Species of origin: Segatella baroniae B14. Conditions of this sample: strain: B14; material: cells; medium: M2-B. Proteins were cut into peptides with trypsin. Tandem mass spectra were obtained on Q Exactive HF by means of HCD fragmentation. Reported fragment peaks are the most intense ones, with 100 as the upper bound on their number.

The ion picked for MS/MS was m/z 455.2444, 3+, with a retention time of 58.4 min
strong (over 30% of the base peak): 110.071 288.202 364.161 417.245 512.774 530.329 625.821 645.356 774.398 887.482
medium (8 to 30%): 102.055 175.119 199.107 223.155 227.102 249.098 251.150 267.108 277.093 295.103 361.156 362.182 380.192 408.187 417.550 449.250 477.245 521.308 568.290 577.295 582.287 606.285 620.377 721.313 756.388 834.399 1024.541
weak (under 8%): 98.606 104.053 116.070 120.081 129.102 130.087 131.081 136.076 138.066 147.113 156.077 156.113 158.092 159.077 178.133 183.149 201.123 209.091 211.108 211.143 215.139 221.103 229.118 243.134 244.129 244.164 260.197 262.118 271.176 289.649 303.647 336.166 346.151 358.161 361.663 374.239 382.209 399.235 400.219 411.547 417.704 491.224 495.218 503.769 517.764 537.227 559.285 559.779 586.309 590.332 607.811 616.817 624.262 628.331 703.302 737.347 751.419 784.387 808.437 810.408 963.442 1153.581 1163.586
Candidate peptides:
1. LPEHIEDLELR	99%
Elemental formula: C60H98N16O20
Monoisotopic mass: 1362.7143 Da
Mass error: -2.2 ppm
Intensity explained: 81%
Backbone bonds with an ion: 10 of 10
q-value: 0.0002
Source protein: Beta-galactosidase (PBR_1041, D8DSW0)
Precursor neutral mass: 1362.711 Da
Fragment assignments:
102.055  imm E
110.071  imm H
158.092  y1-17
175.119  y1
183.149  a2
199.107  int(PE-28)
201.123  int(DL-28)
209.091  int(PE-18)
211.143  b2
215.139  int(IE-28)
223.155  int(HI-28)
227.102  int(PE)
229.118  int(DL)
243.134  int(IE)
249.098  int(EH-18)
251.150  int(HI)
267.108  int(EH)
271.176  y2-17
288.202  y2
346.151  int(PEH-18)
358.161  int(IED)
362.182  int(EHI-18)
364.161  int(PEH)
380.192  int(EHI)
399.235  y3-18
400.219  y3-17
417.245  y3
417.550  y10^3
417.704  b7^2
449.250  a4
477.245  b4
495.218  int(HIED)
503.769  y8-18^2
512.774  y8^2
530.329  y4
568.290  y9-18^2
577.295  y9^2
590.332  b5
606.285  int(PEHIE)
616.817  y10-18^2
625.821  y10^2
628.331  y5-17
645.356  y5
721.313  int(PEHIED)
756.388  y6-18
774.398  y6
834.399  b7
887.482  y7
1024.541  y8
1153.581  y9